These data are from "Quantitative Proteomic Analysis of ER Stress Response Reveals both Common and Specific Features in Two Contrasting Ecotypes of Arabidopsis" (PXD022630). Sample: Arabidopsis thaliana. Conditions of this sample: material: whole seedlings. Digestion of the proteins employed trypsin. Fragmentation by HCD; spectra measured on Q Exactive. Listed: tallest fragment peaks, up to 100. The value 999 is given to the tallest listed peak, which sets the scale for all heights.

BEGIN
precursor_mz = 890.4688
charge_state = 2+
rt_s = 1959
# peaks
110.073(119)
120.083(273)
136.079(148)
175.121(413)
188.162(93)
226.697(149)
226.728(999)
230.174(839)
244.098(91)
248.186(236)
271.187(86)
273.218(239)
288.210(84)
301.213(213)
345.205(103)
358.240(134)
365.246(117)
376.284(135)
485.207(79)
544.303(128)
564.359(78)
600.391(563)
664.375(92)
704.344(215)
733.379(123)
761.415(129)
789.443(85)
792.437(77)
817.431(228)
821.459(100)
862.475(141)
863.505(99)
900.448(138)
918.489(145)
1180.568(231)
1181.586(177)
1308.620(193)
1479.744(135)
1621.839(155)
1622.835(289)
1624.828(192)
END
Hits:
* [TMT6plex]-AGGEC[Carbamidomethyl]LTFDQLALR | good
Elemental formula: C74[13C]4H127N20[15N]O24S | Theoretical neutral mass: 1778.9188 Da | Intensity explained: 56% | Bonds covered: 10 of 13
What each peak is:
mz,ion
120.08,imm F
175.12,y1
230.17,whole tag
244.10,DQ internal
271.19,y2-NH3
273.22,a1
288.21,y2
301.21,b1
358.24,b2
544.30,b4
600.39,y5
704.34,b5
817.43,b6
862.48,y7
900.45,b7-H2O
918.49,b7
1180.57,b9
1181.59,b9 isotope
1308.62,b10
1479.74,y13